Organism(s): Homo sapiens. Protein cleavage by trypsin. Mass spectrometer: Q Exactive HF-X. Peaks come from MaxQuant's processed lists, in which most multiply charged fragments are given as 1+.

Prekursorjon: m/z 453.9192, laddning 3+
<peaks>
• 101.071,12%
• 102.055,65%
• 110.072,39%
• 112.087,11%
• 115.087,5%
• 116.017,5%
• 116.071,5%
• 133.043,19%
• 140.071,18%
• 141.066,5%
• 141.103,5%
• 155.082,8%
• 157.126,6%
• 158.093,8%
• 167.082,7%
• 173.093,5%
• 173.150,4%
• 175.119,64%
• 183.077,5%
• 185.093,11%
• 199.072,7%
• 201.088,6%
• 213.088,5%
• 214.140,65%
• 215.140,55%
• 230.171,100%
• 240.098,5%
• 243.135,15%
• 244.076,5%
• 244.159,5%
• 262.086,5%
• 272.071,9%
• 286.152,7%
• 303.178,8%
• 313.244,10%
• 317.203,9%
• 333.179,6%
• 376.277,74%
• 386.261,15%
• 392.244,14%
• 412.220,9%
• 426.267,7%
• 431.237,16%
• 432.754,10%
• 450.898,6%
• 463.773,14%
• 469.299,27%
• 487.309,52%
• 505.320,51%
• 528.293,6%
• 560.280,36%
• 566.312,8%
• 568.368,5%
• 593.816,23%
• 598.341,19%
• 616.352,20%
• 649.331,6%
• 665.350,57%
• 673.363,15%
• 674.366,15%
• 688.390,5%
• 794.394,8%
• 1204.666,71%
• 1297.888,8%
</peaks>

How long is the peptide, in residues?
It contains 9 residues.

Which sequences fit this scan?
EK[TMT6plex]EALEQQR [0.99]

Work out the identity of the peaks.
101.071 [imm Q] | 102.055 [a1] | 112.087 [imm R-17] | 158.093 [y1-17] | 175.119 [y1] | 230.171 [whole tag] | 244.159 [b2(2+)] | 286.152 [y2-17] | 303.178 [y2] | 431.237 [y3] | 469.299 [b2-18] | 487.309 [b2] | 560.280 [y4] | 598.341 [b3-18] | 616.352 [b3] | 673.363 [y5]

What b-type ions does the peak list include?
b2 and b3.

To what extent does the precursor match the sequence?
The error is +0.1 ppm relative to the theoretical m/z of 453.9192.